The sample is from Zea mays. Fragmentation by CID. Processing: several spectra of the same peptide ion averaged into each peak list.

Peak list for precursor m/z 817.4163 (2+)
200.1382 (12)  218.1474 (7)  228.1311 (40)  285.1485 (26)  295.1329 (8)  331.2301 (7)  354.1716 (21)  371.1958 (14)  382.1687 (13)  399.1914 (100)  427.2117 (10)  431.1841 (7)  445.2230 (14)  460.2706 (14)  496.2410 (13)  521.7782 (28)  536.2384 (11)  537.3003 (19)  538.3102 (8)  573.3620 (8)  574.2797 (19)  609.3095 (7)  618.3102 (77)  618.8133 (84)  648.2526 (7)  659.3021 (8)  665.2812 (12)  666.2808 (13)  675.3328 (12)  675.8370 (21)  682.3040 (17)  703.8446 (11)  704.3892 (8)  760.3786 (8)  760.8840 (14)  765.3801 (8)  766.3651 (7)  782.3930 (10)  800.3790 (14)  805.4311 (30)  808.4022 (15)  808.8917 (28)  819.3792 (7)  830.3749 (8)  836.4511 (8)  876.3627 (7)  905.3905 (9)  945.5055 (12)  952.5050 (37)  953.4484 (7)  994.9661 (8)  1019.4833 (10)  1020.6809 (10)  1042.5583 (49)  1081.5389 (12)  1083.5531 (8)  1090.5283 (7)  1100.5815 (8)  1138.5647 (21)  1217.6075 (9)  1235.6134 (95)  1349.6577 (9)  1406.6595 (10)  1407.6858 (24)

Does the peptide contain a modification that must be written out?
No reportable modification.

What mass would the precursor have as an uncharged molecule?
By the relation M = (m/z − 1.00728) × 2, M is 1632.818 Da.

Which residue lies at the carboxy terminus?
Lysine, i.e. K.

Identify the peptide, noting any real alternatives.
  NLGNPGEFTMLELAK (confidence 99%)

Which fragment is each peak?
218.1474 y2
331.2301 y3
460.2706 y4
573.3620 y5
704.3892 y6
805.4311 y7
952.5050 y8
1081.5389 y9
1138.5647 y10
1235.6134 y11
618.3102 y11 2+
1349.6577 y12
675.3328 y12 2+
1406.6595 y13
703.8446 y13 2+
760.3786 y14 2+
228.1311 b2
285.1485 b3
399.1914 b4
496.2410 b5
682.3040 b7
1217.6075 y11-H2O
609.3095 y11-H2O 2+
382.1687 b4-NH3
536.2384 b6-NH3
665.2812 b7-NH3
200.1382 a2
371.1958 a4
808.4022 precursor-H2O 2+
808.8917 precursor-NH3 2+
431.1841 internal PGEF
618.8133 y11 2+ M+1
760.8840 y14 2+ M+1

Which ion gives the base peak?
m/z 399.1914 is labelled b4, which refers to the first 4 residues (NLGN), charge 1+.

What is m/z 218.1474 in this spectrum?
The identity of the m/z 218.1474 peak is y2: the last 2 residues (AK), charge 1+.

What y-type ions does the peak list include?
y2, y3, y4, y5, y6, y7, y8, y9, y10, y11, y12, y13 and y14.

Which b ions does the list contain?
b2, b3, b4, b5 and b7.